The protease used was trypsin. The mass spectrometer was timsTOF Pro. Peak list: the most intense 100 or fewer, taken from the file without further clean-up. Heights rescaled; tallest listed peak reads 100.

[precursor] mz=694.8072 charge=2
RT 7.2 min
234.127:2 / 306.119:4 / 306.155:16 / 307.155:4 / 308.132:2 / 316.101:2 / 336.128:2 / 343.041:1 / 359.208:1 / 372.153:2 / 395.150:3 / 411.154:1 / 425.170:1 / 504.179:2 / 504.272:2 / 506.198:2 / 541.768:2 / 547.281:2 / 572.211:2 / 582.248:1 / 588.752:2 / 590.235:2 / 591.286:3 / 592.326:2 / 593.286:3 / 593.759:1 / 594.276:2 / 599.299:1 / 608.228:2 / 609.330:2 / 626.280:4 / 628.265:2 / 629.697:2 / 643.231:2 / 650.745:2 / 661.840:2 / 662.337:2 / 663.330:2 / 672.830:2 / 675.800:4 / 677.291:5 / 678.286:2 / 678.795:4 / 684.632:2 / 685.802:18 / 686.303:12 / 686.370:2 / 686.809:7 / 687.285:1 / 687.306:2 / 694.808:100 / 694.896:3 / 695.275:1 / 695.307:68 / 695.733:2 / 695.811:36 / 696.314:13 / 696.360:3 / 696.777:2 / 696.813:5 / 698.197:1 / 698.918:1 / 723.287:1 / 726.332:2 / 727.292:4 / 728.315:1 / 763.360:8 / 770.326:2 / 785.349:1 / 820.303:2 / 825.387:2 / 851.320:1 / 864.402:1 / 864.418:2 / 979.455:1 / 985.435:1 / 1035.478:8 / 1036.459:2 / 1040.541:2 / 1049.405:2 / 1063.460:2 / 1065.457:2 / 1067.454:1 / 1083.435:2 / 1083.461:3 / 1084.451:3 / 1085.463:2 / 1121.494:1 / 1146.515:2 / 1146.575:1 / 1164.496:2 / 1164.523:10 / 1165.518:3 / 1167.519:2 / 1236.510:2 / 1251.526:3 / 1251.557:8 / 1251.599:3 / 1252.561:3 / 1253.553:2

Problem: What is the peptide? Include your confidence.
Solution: HSEGNTTAGLDMR (99%)

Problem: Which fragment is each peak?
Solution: 306.155 = y2; 336.128 = b3-H2O; 411.154 = b4; 591.286 = y5; 608.228 = b6-H2O; 626.280 = y12++; 662.337 = y6; 685.802 = precursor-H2O++; 686.303 = precursor-H2O++ 13C; 686.809 = precursor-H2O++ 13C2; 687.306 = precursor-H2O++ 13C3; 694.808 = precursor++; 695.307 = precursor++ 13C; 695.811 = precursor++ 13C2; 696.314 = precursor++ 13C3; 727.292 = b7; 763.360 = y7; 864.418 = y8; 1035.478 = y10; 1065.457 = b11-H2O; 1083.461 = b11; 1146.515 = y11-H2O; 1164.523 = y11; 1165.518 = y11 13C; 1251.557 = y12; 1252.561 = y12 13C